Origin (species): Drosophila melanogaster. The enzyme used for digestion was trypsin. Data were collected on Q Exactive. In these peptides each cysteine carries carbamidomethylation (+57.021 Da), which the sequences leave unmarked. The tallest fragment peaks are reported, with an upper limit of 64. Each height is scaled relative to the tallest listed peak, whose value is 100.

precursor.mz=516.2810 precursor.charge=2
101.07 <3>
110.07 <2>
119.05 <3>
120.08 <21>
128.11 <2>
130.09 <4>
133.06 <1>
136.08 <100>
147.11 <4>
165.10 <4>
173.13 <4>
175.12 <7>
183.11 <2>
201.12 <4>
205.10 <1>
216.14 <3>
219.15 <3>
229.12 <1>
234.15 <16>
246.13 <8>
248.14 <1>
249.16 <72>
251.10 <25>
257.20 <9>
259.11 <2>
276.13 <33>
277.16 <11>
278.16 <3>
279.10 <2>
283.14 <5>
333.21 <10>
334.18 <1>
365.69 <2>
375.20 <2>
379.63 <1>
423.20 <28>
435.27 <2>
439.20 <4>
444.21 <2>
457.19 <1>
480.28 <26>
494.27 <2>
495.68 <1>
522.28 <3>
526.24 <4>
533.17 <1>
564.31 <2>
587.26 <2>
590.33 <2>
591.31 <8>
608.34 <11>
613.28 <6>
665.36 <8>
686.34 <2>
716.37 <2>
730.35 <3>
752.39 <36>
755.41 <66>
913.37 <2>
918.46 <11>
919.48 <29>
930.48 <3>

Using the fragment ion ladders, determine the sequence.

Precursor neutral mass is 1030.547 Da (m/z 516.2810, charge state 2+).

The y ladder begins at 19.018 (water plus a proton) and is read from the C-terminus:
y1 147.11: +128.09 = K
y2 234.15: +87.04 = S
y3 333.21: +99.06 = V
y4 480.28: +147.07 = F
y5 608.34: +128.06 = Q
y6 755.41: +147.07 = F
y7 918.46: +163.05 = Y
Remaining mass between the last y ion and MH+: 113.09 = L/I

This spectrum was matched to LYFQFVSK, which has a computed mass of 1030.549 Da. The steps do not tell L from I, so the letters chosen there are not shown by the ladders.

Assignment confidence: high
Fragment annotation:
m/z 101.07: imm Q
m/z 120.08: imm F
m/z 130.09: y1-NH3
m/z 136.08: imm Y
m/z 147.11: y1
m/z 216.14: y2-H2O
m/z 234.15: y2
m/z 248.14: int(FQ-CO)
m/z 249.16: a2
m/z 276.13: int(FQ)
m/z 333.21: y3
m/z 375.20: int(QFV)
m/z 423.20: int(FQF)
m/z 439.20: int(YFQ)
m/z 480.28: y4
m/z 590.33: y5-H2O
m/z 591.31: y5-NH3
m/z 608.34: y5
m/z 755.41: y6
m/z 918.46: y7